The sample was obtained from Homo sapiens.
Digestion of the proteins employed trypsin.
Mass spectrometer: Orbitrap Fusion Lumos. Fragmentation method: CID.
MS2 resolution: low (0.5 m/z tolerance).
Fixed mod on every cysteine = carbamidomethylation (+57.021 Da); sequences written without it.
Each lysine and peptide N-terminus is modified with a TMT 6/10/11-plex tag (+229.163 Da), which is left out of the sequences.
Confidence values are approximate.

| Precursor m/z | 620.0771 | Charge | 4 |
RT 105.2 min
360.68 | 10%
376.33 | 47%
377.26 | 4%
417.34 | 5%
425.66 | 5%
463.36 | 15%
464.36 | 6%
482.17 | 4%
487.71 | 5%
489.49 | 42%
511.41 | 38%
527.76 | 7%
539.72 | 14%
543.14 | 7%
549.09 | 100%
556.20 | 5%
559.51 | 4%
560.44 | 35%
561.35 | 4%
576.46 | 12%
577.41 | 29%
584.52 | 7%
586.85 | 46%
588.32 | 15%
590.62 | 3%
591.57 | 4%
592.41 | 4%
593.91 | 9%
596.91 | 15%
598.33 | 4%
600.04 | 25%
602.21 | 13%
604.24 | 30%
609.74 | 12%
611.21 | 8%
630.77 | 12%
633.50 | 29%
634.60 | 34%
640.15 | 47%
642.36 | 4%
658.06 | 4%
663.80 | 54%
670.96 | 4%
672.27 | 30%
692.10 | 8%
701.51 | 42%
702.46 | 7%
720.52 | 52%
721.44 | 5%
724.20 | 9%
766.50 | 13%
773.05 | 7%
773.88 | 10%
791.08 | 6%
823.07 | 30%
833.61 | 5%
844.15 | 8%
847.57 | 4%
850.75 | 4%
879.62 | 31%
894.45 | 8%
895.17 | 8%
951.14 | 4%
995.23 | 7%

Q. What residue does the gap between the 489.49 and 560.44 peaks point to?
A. A difference of 70.95 is observed; it matches alanine (A), residue mass 71.04.

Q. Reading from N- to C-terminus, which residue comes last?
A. Residue: lysine (K).

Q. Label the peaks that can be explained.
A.
549.09,b14+++
663.80,y11++ or b17+++
720.52,y4+
376.33,y1+
640.15,b16+++
586.85,b15+++
701.51,b18+++ or y18+++
489.49,y2+
511.41,b13+++
560.44,y3+
879.62,b15++
823.07,b14++
672.27,y17+++
577.41,b3+
766.50,b13++
995.23,b17++
721.44,y4+ isotope
417.34,y5++
833.61,y5+
561.35,y3+ isotope

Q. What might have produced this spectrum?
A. M[Oxidation]SIFGHSM[Oxidation]GGHGALICALK (confidence 99%)